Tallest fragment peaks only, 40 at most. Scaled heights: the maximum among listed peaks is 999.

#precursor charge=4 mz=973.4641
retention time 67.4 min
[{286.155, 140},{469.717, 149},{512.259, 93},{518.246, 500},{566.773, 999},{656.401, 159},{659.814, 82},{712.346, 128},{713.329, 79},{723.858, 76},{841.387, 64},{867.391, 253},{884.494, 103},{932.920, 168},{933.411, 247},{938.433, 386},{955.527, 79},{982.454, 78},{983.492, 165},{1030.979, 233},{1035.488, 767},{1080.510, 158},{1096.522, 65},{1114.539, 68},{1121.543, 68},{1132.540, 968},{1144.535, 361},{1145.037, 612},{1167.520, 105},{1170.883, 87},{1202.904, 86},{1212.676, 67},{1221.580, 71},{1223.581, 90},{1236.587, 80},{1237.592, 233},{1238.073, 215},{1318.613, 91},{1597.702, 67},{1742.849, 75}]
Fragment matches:
| m/z | ion |
|---|---|
| 286.155 | b2 |
| 469.717 | y8²⁺ |
| 512.259 | y4 |
| 518.246 | y9²⁺ |
| 566.773 | y10²⁺ |
| 659.814 | y11²⁺ |
| 712.346 | y6 |
| 841.387 | y7 |
| 938.433 | y8 |
| 1035.488 | y9 |
| 1114.539 | y10-H2O |
| 1132.540 | y10 |
| 1318.613 | y11 |
Best candidate: VWPPPENESTLSDFGPQHMPVVQWPPPEAEAHER, weak, 60%
Precursor neutral mass: 3889.827 Da

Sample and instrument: Proteins were proteolysed with trypsin. Precursors were fragmented using HCD.